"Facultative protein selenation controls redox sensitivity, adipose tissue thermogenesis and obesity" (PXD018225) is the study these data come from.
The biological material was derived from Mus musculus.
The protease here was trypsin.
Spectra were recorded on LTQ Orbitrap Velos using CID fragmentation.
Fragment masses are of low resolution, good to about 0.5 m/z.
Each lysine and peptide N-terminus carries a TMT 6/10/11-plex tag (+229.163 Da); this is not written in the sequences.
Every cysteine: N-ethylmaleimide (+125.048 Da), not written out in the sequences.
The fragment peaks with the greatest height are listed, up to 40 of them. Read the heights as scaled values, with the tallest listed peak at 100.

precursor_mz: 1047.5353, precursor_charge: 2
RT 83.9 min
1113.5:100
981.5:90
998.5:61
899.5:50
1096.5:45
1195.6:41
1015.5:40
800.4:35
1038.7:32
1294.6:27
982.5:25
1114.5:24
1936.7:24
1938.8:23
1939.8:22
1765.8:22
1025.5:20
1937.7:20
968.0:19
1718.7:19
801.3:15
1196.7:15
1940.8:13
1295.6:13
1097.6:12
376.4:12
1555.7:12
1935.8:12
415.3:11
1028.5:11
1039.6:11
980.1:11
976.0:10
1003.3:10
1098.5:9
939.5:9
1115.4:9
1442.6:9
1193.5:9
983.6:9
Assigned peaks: {"y1 +K": 376.4, "y5": 981.5, "y6 +D": 1096.5, "y7 +V": 1195.6, "y8 +V": 1294.6, "y11 +CNE": 1765.8, "b4": 800.4, "b5 +V": 899.5, "b6 +V": 998.5, "b7 +D": 1113.5, "b9 +TC": 1442.6, "b10 +L": 1555.7, "b11 +Y": 1718.7, "p-H2O²⁺": 1038.7, "b4 13C": 801.3, "y5 13C": 982.5, "y6 13C": 1097.6, "b7 13C": 1114.5, "y7 13C": 1196.7, "y8 13C": 1295.6}
Best match: VCNEVVDTCLYK
Confidence in the match: high, 90%
Monoisotopic mass: 2093.0579 Da | Mass error: -0.9 ppm | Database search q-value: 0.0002 | Organism: Mus musculus